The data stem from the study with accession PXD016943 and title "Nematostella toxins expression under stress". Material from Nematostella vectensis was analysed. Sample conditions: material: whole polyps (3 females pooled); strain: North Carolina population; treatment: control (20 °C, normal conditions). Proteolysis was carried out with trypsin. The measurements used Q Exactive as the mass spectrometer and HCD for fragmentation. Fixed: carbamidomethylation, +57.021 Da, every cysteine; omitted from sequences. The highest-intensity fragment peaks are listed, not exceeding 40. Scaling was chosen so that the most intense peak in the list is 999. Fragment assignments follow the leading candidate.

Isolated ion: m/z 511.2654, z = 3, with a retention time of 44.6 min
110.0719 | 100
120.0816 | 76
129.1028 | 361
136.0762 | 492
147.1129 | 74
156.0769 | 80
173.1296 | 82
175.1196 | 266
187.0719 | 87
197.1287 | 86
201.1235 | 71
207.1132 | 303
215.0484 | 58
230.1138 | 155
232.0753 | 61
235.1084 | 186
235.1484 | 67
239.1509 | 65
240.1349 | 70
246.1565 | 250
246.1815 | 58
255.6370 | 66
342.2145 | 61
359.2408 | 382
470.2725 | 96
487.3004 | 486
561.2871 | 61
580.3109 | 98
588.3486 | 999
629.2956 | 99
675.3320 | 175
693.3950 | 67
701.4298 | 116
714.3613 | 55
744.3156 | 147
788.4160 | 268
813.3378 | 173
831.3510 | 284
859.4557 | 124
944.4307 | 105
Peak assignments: 588.3486 [y5]; 487.3004 [y4]; 359.2408 [y3]; 831.3510 [b8]; 175.1196 [y1]; 246.1565 [y2]; 813.3378 [b8-H2O]; 230.1138 [int(TQ)]; 744.3156 [b7]; 701.4298 [y6]; 944.4307 [b9]; 629.2956 [b6]; 470.2725 [y4-NH3]; 187.0719 [int(GE)]; 173.1296 [int(SL-CO)]; 201.1235 [int(SL)]; 240.1349 [b2-NH3]; 239.1509 [b2-H2O]; 342.2145 [y3-NH3]
First choice: KQGEADDSLTQIAR
Assignment confidence: near certain, 99%
Modifications: none
Calculated mass: 1530.7638 Da
Matched intensity: 58%
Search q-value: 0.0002
From protein: 40S ribosomal protein S21 (NEMVEDRAFT_v1g109201, A7S8Q0)
Species: Nematostella vectensis
Order taken from the database: K1-D6